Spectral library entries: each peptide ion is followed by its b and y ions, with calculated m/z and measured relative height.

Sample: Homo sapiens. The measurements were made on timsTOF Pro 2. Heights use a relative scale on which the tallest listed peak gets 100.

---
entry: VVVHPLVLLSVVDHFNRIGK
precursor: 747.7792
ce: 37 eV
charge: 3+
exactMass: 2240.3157
Mz: [199.144, 298.213, 317.218, 372.742, 435.271, 436.248, 473.319, 493.762, 529.342, 532.324, 543.296, 587.362, 592.830, 636.346, 645.408, 685.924, 692.888, 734.431, 744.477, 749.430, 754.453, 798.965, 827.988, 855.507, 857.561, 871.490, 904.033, 970.645, 972.562, 986.517, 1019.602, 1022.097, 1048.112, 1057.677, 1071.631, 1085.585, 1156.745, 1184.653, 1255.814, 1271.686, 1370.841, 1384.770]
h: [18, 19, 17, 15, 42, 45, 20, 18, 15, 16, 41, 52, 16, 21, 18, 15, 20, 19, 19, 35, 20, 13, 14, 21, 21, 50, 100, 9, 53, 30, 18, 23, 16, 8, 10, 11, 9, 20, 7, 8, 10, 8]
annotation: ["b_2", "b_3", "y_3", "b_7^2", "b_4", "y_7^2", "y_4", "y_8^2", "b_10^2", "b_5", "y_9^2", "y_5", "y_10^2", "y_11^2", "b_6", "b_13^2", "y_12^2", "y_6", "b_7", "y_13^2", "b_14^2", "y_14^2", "b_15^2", "y_15^2", "b_8", "y_7", "y_16^2", "b_9", "y_17^2", "y_8", "b_18^2", "y_18^2", "b_19^2", "b_10", "y_19^2", "y_9", "b_11", "y_10", "b_12", "y_11", "b_13", "y_12"]

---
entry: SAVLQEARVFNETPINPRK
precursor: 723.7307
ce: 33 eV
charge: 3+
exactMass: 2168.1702
Mz: [258.145, 362.727, 371.229, 400.267, 413.251, 428.238, 499.287, 514.310, 534.793, 627.394, 628.330, 657.862, 672.849, 699.367, 723.373, 724.446, 735.912, 771.431, 771.899, 825.494, 828.441, 835.952, 855.468, 899.982, 954.537, 956.524, 1006.058, 1068.580, 1101.605, 1215.648, 1344.691, 1445.738]
h: [36, 30, 22, 12, 80, 46, 19, 10, 52, 19, 47, 2, 50, 24, 29, 100, 2, 26, 16, 24, 24, 24, 19, 25, 12, 58, 28, 11, 8, 12, 35, 2]
annotation: ["b_3", "y_6^2", "b_4", "y_3", "y_7^2", "b_8^2", "b_5", "y_4", "y_9^2", "y_5", "b_6", "y_11^2", "b_12^2", "b_7", "b_13^2", "y_6", "y_12^2", "y_13^2", "b_14^2", "y_7", "b_15^2", "y_14^2", "b_8", "y_15^2", "y_8", "y_16^2", "y_17^2", "y_9", "b_10", "y_10", "b_12", "b_13"]

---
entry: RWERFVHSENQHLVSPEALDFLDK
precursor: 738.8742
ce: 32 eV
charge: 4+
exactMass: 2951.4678
Mz: [262.140, 522.292, 524.271, 549.783, 567.787, 614.305, 637.319, 671.326, 735.355, 742.393, 750.403, 803.885, 860.427, 927.965, 950.483, 953.477, 1047.536, 1134.568, 1216.099, 1233.636, 1346.720]
h: [21, 18, 71, 22, 37, 43, 41, 54, 100, 45, 41, 54, 33, 33, 30, 8, 24, 31, 28, 43, 26]
annotation: ["y_2", "y_4", "y_9^2", "b_8^2", "y_10^2", "b_9^2", "y_5", "b_10^2", "b_11^2", "y_13^2", "y_6", "b_12^2", "b_13^2", "y_16^2", "y_8", "b_15^2", "y_9", "y_10", "b_20^2", "y_11", "y_12"]

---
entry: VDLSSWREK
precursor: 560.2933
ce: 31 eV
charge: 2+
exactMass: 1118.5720
Mz: [215.103, 328.187, 415.219, 432.257, 618.336, 688.330, 705.368, 792.400, 844.431, 905.484, 973.474, 1020.511]
h: [23, 28, 25, 22, 18, 16, 67, 100, 12, 43, 20, 28]
annotation: ["b_2", "b_3", "b_4", "y_3", "y_4", "b_6", "y_5", "y_6", "b_7", "y_7", "b_8", "y_8"]

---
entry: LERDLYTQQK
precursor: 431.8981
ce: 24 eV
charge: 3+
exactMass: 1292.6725
Mz: [257.635, 275.171, 314.177, 399.235, 403.230, 504.278, 514.262, 526.280, 590.801, 627.346, 667.341, 790.409, 891.457, 1019.516]
h: [33, 23, 55, 32, 16, 72, 33, 40, 95, 100, 32, 54, 28, 37]
annotation: ["b_4^2", "y_2", "b_5^2", "b_3", "y_3", "y_4", "b_4", "y_8^2", "y_9^2", "b_5", "y_5", "b_6", "b_7", "b_8"]

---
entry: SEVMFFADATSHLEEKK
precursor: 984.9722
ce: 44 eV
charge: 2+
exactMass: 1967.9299
Mz: [217.082, 316.150, 447.191, 646.377, 870.468, 927.392, 971.516, 1042.553, 1157.580, 1228.617, 1375.685, 1436.651, 1522.754]
h: [86, 51, 100, 18, 40, 60, 64, 16, 48, 88, 85, 15, 36]
annotation: ["b_2", "b_3", "b_4", "y_5", "y_7", "b_8", "y_8", "y_9", "y_10", "y_11", "y_12", "b_13", "y_13"]

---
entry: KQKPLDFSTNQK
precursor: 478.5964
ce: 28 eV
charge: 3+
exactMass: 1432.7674
Mz: [257.161, 385.256, 389.214, 490.262, 523.287, 525.267, 577.294, 580.309, 589.314, 595.393, 644.338, 653.344, 710.420, 724.362, 839.389, 944.520, 952.473, 1045.568, 1049.526, 1159.611]
h: [33, 47, 54, 100, 23, 52, 66, 28, 57, 45, 51, 57, 37, 47, 61, 24, 27, 13, 67, 26]
annotation: ["b_2", "b_3", "y_3", "y_4", "b_9^2", "y_9^2", "y_5", "b_10^2", "y_10^2", "b_5", "b_11^2", "y_11^2", "b_6", "y_6", "y_7", "b_8", "y_8", "b_9", "y_9", "b_10"]